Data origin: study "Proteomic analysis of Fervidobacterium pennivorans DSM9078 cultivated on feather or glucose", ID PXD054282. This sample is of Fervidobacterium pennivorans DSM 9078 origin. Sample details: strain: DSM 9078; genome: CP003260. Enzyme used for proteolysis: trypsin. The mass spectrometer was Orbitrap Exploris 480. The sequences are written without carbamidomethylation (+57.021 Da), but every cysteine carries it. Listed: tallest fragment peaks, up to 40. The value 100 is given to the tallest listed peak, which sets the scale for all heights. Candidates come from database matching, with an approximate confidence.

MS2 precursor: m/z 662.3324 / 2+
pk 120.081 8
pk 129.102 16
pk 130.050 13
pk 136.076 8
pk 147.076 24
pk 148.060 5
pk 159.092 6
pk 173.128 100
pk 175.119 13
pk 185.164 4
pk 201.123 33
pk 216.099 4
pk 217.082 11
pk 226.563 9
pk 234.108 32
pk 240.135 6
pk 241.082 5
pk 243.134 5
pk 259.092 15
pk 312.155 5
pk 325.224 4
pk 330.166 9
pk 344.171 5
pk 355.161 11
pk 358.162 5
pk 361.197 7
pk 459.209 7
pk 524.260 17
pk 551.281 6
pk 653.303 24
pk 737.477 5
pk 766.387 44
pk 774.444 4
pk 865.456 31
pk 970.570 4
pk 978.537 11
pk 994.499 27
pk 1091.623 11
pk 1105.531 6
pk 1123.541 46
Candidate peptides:
- SIEEVIEYWR (prob. 99%)
Modified residues: none | Calculated monoisotopic mass: 1322.6507 Da | Explained intensity: 69% | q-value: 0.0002 | Observed mass: 1322.650 Da | Order taken from the database: S1-I2
Matched peaks: 175.12 y1, 361.20 y2, 524.26 y3, 653.30 y4, 766.39 y5, 865.46 y6, 994.50 y7, 1123.54 y8, 201.12 b2, 330.17 b3, 459.21 b4, 344.17 y2-17, 1105.53 y8-18, 312.16 b3-18, 173.13 a2, 241.08 internal EE-18, 243.13 internal IE, 259.09 internal EE, 358.16 internal EEV, 136.08 immonium Y, 159.09 immonium W